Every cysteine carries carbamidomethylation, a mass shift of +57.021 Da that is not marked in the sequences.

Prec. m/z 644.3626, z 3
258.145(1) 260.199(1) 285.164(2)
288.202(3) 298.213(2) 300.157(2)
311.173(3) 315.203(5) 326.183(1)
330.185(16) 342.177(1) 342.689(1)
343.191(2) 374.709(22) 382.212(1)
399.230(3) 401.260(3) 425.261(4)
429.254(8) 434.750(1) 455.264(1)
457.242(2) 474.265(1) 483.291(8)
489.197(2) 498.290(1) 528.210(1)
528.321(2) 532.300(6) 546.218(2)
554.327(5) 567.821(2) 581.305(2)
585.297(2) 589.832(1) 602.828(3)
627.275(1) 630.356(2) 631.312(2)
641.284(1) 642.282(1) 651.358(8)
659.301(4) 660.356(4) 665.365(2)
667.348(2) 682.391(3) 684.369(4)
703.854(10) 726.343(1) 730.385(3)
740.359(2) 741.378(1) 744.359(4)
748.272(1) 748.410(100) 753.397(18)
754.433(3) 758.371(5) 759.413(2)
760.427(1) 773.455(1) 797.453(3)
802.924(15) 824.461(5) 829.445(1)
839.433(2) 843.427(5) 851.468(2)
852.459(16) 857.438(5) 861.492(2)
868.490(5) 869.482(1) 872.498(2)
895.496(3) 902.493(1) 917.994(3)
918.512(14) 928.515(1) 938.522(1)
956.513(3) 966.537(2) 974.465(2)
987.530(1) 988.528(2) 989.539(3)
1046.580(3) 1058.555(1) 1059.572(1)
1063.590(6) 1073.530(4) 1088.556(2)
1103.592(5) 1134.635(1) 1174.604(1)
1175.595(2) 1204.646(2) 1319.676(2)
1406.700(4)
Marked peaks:
315.203: y3 +PAK
483.291: y5 +PA
554.327: y6 +A
682.391: y7 +Q
824.461: y9 +AA
895.496: y10 +A
966.537: y11 +A
1063.590: y12 +P
532.300: y12^2
1134.635: y13 +A
567.821: y13^2
343.191: b3 +TQL
457.242: b4 +N
585.297: b5 +Q
684.369: b6 +V
797.453: b7 +I
868.490: b8 +A
665.365: y7-NH3
1046.580: y12-NH3
667.348: b6-NH3
851.468: b8-NH3
Best hit: TQLNQVIAPAAAAQAPAPAK, probability 0.99
PTMs: none
Calculated monoisotopic mass: 1930.0636 Da
Precursor mass error: +1.2 ppm
Source protein: Adventurous-gliding motility protein Z (aglZ, Q1D823)
Precursor neutral mass: 1930.066 Da
Order taken from the database: T1-L3, P16-A17, P18-K20
Probably mixed in: VMVVVSDTGQGIPPEHLR, 3+, precursor 645.34. Ions: y2 288.202, b3 330.185, y3 425.261, b4 429.254, b5 528.321, y5 651.358, b7 730.385, y6 748.410, y7 861.492, y8 918.512, b11 1073.530, y10 1103.592, y11 1204.646, y12 1319.676, y13 1406.700

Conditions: Sample source (organism): Myxococcus xanthus DK 1622. The proteins were cleaved with trypsin. These are HCD spectra acquired on Orbitrap Exploris 480.